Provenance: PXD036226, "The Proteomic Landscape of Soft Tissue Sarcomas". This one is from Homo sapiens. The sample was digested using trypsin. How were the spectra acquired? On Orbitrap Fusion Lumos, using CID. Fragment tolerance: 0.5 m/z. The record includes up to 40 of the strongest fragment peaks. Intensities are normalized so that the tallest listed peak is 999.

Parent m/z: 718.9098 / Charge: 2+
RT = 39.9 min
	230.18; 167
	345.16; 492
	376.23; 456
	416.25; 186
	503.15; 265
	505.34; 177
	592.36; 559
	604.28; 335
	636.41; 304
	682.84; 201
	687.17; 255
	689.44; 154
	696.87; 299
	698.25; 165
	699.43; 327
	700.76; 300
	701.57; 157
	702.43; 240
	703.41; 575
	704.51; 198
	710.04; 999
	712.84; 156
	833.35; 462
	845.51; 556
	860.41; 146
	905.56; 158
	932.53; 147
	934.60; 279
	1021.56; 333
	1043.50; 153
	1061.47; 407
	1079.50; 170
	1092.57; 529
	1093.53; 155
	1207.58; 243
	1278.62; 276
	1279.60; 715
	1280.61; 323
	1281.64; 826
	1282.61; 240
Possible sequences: {"[+229.1629]-DASTLQSQ[+0.9840]K[+229.1629]": 0.99}
Modified residues: a TMT 6/10/11-plex tag on the N-terminus, deamidation on Q8 and a TMT 6/10/11-plex tag on K9
Molecular formula: C55[13C]8H107N13[15N]2O22
Theoretical neutral mass: 1435.7924 Da
Precursor error: +8.8 ppm
Protein's organism: Homo sapiens
Fragment matches: 710.04 prec-H2O++; 592.36 y3; 845.51 b6; 1092.57 y8; 345.16 b1; 833.35 y5; 376.23 y1; 1061.47 b8; 604.28 b4; 1021.56 y7; 699.43 b5-H2O; 934.60 y6; 503.15 b3; 702.43 y4-H2O; 416.25 b2; 505.34 y2; 1093.53 y8 isotope; 1043.50 b8-H2O; 932.53 b7